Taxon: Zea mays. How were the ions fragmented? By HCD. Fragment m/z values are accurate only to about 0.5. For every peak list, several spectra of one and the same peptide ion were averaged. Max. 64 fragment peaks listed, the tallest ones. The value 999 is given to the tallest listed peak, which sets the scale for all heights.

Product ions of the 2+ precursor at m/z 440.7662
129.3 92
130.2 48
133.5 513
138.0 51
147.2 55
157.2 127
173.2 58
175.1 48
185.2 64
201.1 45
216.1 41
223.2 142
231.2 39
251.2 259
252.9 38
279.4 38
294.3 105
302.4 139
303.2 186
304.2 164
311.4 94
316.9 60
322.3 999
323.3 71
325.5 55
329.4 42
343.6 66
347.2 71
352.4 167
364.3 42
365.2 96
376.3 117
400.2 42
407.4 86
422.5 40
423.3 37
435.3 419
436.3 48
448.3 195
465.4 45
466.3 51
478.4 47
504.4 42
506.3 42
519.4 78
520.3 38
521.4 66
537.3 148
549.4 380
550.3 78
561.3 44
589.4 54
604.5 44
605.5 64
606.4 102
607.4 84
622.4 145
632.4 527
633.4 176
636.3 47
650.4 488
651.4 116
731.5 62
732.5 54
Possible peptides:
  ALHINTVL, 95%
PTMs: none
Elemental formula: C40H69N11O11
Monoisotopic mass: 879.5178 Da
Share of listed intensity explained: 46%
Cleavages seen: 5 of 7
Residues the ladder does not order: A1-L2, V7-L8
Peak labels: {"157.2": "a2", "185.2": "b2", "231.2": "y2", "294.3": "a3", "322.3": "b3", "407.4": "a4", "435.3": "b4", "436.3": "b4 13C", "549.4": "b5", "550.3": "b5 13C", "622.4": "a6", "632.4": "b6-H2O", "650.4": "b6", "651.4": "b6 13C", "731.5": "b7-H2O"}